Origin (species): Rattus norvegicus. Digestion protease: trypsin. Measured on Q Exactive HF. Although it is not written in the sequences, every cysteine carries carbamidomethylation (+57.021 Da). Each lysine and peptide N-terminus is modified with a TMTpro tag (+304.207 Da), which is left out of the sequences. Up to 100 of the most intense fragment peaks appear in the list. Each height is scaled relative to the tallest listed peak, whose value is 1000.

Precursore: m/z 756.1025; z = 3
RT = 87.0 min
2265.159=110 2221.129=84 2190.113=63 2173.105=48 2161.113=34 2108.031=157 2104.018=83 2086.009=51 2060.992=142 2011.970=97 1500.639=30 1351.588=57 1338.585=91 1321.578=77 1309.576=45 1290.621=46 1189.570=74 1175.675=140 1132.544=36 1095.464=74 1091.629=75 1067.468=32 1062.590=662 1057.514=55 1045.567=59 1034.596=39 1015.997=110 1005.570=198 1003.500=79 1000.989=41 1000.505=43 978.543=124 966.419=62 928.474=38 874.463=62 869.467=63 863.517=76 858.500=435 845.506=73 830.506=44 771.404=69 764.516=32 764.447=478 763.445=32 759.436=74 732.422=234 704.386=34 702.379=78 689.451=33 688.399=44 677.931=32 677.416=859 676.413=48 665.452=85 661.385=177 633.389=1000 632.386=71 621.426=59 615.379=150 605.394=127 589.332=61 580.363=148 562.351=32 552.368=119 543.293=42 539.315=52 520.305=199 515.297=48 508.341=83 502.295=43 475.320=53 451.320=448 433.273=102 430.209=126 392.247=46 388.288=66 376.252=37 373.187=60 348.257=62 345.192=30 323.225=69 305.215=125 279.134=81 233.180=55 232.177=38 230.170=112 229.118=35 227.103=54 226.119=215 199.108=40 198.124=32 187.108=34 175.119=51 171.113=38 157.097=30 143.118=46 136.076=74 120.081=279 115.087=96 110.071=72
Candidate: QSLPQFGIIDVSPEK
How sure: 0.99
Theoretical neutral mass: 2265.2866 Da
Source protein: protein-tyrosine-phosphatase (Ptprr, G3V6L5)
Organism: Rattus norvegicus
Order not fixed by the main ion series: P4-Q5
Fragment annotation:
120.081 → immonium F
143.118 → int(GI-28)
171.113 → int(GI)
187.108 → int(VS)
198.124 → int(PQ-28)
199.108 → int(PE-28)
226.119 → int(PQ)
227.103 → int(PE)
229.118 → int(ID)
305.215 → tag ion
373.187 → int(PQF)
430.209 → int(PQFG)
433.273 → b1
451.320 → y1
502.295 → b2-18
520.305 → b2
543.293 → int(PQFGI)
562.351 → y2-18
580.363 → y2
605.394 → a3
615.379 → b3-18
633.389 → b3
677.416 → y3
764.447 → y4
830.506 → a5
845.506 → y5-18
858.500 → b5
863.517 → y5
978.543 → y6
1005.570 → b6
1034.596 → a7
1045.567 → b7-17
1062.590 → b7
1091.629 → y7
1175.675 → b8